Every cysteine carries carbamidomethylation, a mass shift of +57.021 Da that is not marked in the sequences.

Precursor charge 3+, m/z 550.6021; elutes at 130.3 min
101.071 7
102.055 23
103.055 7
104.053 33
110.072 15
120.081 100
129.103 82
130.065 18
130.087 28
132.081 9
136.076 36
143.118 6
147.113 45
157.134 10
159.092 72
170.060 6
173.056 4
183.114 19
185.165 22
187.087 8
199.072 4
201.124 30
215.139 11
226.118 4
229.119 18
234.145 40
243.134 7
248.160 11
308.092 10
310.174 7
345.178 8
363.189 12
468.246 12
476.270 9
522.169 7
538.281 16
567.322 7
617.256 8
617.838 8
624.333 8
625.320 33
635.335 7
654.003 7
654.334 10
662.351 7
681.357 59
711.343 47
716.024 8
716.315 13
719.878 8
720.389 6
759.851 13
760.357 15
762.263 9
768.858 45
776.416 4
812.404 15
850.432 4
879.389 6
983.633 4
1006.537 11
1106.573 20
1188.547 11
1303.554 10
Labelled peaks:
ion	m/z
imm. E	102.055
y1-H2O	129.103
y1-NH3	130.087
y1	147.113
imm. W	159.092
a2	201.124
b2	229.119
y2	234.145
y3-H2O	345.178
y3	363.189
y4	476.270
y10²⁺	625.320
y5	662.351
y12²⁺	711.343
y13-H2O²⁺	759.851
y13-H2O²⁺+i	760.357
y13²⁺	768.858
y8	1006.537
Rank 1: LDGDGWTSRWIESK
Confidence: 99%
Mods: none | Matched intensity: 46% | Source protein: Calreticulin (CALR, P27797) | Order taken from the database: G3-D4, G5-W6, T7-R9

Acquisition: Origin (species): Homo sapiens. Sample conditions: method: Q Exactive, LC-MS/MS. Fragmentation type: HCD.